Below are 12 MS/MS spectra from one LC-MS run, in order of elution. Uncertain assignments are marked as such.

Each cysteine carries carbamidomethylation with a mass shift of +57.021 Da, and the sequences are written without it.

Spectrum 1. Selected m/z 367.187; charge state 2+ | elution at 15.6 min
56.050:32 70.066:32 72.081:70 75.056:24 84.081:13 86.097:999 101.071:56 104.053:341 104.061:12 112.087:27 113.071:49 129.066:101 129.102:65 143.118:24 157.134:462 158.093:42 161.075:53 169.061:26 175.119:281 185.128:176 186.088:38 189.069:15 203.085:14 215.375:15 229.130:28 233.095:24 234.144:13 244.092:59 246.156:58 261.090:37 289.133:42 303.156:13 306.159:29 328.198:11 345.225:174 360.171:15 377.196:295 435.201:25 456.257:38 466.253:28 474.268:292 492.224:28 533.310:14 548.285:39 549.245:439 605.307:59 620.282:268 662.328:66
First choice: LAGDAMR - 0.95
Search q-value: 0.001
Source protein: Formyl-CoA transferase (FRAAL0382, Q0RTP0)
Species: Frankia alni
Neutral mass: 732.359 Da
Fragment ions:
- L/I immonium, 86.097
- M immonium, 104.053
- R-NH3 immonium, 112.087
- a2, 157.134
- y1-NH3, 158.093
- y1, 175.119
- b2, 185.128
- int(AM), 203.085
- int(AGD), 244.092
- y2-NH3, 289.133
- y2, 306.159
- y3-NH3, 360.171
- y3, 377.196
- y4, 492.224
- y5, 549.245
- y6, 620.282
Likely interfering peptide: AGMEVAR [z=2] - b2 129.066, y2 246.156, y3 345.225, y4 474.268, y5 605.307, y6 662.328

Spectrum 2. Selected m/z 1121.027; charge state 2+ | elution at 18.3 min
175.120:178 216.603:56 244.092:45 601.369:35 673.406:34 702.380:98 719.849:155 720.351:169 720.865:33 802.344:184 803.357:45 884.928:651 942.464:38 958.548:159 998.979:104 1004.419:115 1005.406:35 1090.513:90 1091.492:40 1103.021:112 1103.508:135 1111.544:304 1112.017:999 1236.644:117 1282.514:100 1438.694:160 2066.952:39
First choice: not identified
Neutral mass: 2240.039 Da

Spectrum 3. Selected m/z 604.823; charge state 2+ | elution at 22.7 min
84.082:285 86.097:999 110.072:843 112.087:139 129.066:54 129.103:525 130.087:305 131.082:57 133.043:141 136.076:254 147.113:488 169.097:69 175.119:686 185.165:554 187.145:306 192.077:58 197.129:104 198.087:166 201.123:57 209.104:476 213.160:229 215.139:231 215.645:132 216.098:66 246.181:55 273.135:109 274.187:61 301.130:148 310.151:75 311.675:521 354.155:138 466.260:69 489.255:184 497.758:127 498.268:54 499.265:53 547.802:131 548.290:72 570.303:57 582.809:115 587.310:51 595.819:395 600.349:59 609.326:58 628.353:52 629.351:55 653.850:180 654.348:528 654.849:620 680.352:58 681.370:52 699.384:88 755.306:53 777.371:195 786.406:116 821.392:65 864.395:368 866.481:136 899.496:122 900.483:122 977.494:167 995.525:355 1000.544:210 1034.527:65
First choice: AHTLSPQALDR - 0.75; alternatively LTISGDRYAGR - 0.05; alternatively something unlisted - 0.20
Another sequence also explains some of the peaks.
Neutral mass: 1207.631 Da
Fragment ions, taking the likeliest candidate:
- L/I immonium, 86.097
- H immonium, 110.072
- R-NH3 immonium, 112.087
- y1, 175.119
- b2, 209.104
- b3, 310.151
- precursor-H2O 2+, 595.819
- y6-H2O, 681.370
- y6, 699.384
- y7, 786.406
- y8, 899.496
- y9, 1000.544
- b10, 1034.527

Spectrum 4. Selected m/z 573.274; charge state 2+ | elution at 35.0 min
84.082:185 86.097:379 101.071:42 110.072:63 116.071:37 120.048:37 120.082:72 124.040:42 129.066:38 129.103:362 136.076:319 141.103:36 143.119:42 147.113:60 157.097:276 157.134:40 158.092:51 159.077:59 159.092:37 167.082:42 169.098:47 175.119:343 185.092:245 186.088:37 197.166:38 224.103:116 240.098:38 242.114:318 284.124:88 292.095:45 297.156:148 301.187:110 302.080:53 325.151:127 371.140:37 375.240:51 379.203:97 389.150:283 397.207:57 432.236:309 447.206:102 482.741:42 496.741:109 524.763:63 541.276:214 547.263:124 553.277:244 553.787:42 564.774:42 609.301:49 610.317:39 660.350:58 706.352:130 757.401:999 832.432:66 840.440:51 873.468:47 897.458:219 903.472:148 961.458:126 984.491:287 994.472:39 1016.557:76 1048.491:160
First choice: none found
Neutral mass: 1144.533 Da

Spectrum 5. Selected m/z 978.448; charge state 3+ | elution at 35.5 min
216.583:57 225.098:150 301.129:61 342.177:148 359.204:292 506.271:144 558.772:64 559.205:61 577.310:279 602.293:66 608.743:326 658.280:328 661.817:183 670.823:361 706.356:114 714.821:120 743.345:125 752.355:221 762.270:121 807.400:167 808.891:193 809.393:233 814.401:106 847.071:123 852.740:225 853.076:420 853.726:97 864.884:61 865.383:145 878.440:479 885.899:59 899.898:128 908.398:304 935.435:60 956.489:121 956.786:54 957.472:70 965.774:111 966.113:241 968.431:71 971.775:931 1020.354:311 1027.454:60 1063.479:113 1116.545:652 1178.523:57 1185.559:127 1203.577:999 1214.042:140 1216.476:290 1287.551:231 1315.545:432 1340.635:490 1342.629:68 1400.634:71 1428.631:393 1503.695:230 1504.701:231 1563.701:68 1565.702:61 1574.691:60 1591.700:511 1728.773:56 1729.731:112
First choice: no peptide assigned
Neutral mass: 2932.322 Da
Part of the spectrum fits: EMDDRDEEPVVIYHSHTATEAFPSR [z=3] - y3 359.204, y4 506.271, y5 577.310, y6 706.356, b6 762.270, y7 807.400, y8 878.440, b8 1020.354, y10 1116.545, y11 1203.577, b10 1216.476, b11 1315.545, y12 1340.635, b12 1428.631, y13 1503.695, b13 1591.700

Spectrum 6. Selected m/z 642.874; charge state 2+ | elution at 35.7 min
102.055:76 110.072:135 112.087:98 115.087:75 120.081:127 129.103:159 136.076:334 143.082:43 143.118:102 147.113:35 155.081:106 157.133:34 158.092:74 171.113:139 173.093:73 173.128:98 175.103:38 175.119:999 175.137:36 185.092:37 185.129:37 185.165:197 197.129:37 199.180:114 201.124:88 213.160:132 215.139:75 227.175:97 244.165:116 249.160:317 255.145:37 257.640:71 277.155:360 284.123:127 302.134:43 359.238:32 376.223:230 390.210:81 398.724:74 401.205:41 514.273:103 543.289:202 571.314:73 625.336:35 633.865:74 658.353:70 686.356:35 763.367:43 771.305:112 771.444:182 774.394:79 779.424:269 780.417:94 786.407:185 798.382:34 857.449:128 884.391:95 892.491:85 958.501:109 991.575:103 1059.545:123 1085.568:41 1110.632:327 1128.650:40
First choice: YIVLPRPGVDR - 0.75; alternatively something unlisted - 0.25
Neutral mass: 1283.733 Da
Fragment ions:
- R-NH3 immonium, 112.087
- Y immonium, 136.076
- int(PG), 155.081
- y1-NH3, 158.092
- y1, 175.119
- int(IV-CO), 185.165
- int(IV), 213.160
- a2, 249.160
- b2, 277.155
- b3, 376.223
- y7-NH3 2+, 390.210
- y7 2+, 398.724
- y5, 543.289
- precursor-H2O 2+, 633.865
- y9-NH3, 991.575
- b10, 1110.632
Likely interfering peptide: ILTTAGASPDALR [z=2] - b2 227.175, y3 359.238, y6 658.353, y8 786.407, y9 857.449, y10 958.501, y11 1059.545

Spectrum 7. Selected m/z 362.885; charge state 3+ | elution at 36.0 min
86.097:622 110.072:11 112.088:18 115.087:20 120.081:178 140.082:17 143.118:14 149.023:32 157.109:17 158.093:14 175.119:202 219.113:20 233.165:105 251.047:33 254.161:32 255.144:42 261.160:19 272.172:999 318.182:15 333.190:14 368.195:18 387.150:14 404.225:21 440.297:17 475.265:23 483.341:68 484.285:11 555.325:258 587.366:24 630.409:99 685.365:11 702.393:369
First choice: no reliable match
Neutral mass: 1085.633 Da

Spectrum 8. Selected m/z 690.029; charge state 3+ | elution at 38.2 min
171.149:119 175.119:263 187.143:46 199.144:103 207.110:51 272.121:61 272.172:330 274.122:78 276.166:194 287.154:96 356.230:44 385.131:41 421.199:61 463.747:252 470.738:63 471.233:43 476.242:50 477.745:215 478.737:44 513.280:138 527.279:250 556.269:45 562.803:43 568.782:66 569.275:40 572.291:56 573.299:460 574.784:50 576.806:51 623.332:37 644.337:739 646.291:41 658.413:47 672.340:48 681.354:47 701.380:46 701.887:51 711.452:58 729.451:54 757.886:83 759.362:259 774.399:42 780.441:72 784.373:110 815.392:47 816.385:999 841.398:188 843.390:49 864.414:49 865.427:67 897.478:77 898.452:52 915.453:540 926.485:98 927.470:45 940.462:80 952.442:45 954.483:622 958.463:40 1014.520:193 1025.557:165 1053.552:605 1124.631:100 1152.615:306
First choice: no peptide assigned
Neutral mass: 2067.065 Da

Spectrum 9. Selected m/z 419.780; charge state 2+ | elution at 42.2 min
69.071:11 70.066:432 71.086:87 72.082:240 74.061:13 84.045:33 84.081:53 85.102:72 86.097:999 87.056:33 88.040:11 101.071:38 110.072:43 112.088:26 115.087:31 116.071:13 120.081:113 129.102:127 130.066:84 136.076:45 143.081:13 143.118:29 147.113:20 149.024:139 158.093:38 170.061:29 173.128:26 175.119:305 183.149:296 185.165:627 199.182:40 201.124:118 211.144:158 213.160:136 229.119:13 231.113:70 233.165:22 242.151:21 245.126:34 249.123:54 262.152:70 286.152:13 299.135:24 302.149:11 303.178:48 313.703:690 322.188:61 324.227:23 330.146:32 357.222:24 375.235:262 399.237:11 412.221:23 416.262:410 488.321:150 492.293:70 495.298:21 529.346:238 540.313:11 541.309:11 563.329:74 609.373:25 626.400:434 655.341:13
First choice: LVPLLQR - 0.90
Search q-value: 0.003
Source protein: SsuA/THI5-like domain-containing protein (FRAAL0148, Q0RUB6)
Species: Frankia alni
Neutral mass: 837.545 Da
Fragment ions:
- P immonium, 70.066
- V immonium, 72.082
- Q-NH3 immonium, 84.045
- L/I immonium, 86.097
- Q immonium, 101.071
- R-NH3 immonium, 112.088
- y1-NH3, 158.093
- y1, 175.119
- int(PL-CO), 183.149
- a2, 185.165
- int(PL), 211.144
- b2, 213.160
- int(LQ), 242.151
- y2-NH3, 286.152
- y2, 303.178
- y5 2+, 313.703
- int(PLL), 324.227
- y3-NH3, 399.237
- y3, 416.262
- y4, 529.346
- y5-NH3, 609.373
- y5, 626.400

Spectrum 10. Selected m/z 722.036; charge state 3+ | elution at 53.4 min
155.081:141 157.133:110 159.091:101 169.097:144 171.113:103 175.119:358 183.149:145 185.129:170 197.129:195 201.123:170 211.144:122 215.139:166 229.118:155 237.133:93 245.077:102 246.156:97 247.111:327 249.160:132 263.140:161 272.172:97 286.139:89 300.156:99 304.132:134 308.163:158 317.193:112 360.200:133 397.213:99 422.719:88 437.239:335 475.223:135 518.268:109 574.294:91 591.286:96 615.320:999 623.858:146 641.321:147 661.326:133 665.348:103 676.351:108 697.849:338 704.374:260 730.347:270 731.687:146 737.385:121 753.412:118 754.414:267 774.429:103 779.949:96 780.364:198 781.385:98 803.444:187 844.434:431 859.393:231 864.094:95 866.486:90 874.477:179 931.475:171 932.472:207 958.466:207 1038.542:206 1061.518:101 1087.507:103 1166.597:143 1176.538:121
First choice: no confident match
Neutral mass: 2163.086 Da
Part of the spectrum fits: VHPDAALVALDESPAMLDAAR [z=3] - y1 175.119, b2 237.133, y2 246.156, y3 317.193, b6 591.286, b7 704.374, b8 803.444, y8 844.434, b9 874.477

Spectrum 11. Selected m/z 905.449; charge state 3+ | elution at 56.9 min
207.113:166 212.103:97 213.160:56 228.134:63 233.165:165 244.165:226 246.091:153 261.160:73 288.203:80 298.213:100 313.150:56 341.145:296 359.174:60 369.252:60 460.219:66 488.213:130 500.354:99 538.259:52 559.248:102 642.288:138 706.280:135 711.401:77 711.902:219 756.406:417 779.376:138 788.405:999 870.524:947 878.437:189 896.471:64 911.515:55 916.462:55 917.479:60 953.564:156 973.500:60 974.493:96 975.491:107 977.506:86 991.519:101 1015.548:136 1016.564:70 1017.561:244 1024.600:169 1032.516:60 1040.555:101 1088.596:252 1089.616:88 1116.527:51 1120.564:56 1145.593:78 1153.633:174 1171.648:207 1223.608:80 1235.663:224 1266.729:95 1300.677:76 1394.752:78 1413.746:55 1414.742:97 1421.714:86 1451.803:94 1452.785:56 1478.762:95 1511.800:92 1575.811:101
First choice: unassigned
Neutral mass: 2713.325 Da

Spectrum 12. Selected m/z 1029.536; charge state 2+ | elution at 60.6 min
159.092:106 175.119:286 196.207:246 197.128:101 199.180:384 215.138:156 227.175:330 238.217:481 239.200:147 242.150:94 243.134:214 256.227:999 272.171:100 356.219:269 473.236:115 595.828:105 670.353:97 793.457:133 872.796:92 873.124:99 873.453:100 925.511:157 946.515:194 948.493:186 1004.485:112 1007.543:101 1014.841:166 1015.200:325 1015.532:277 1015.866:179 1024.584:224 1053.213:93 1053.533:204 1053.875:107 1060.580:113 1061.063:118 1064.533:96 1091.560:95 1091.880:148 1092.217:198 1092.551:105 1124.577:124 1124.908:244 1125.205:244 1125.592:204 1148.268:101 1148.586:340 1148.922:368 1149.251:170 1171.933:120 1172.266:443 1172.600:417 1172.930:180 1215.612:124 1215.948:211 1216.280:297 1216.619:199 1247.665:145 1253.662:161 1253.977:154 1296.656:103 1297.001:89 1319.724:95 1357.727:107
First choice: unidentified
Neutral mass: 2057.057 Da

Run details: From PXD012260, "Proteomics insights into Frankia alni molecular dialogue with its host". Organism of origin: Frankia alni ACN14a. Conditions of this sample: strain: ACN14a. The protease here was trypsin. Acquisition instrument: Q Exactive.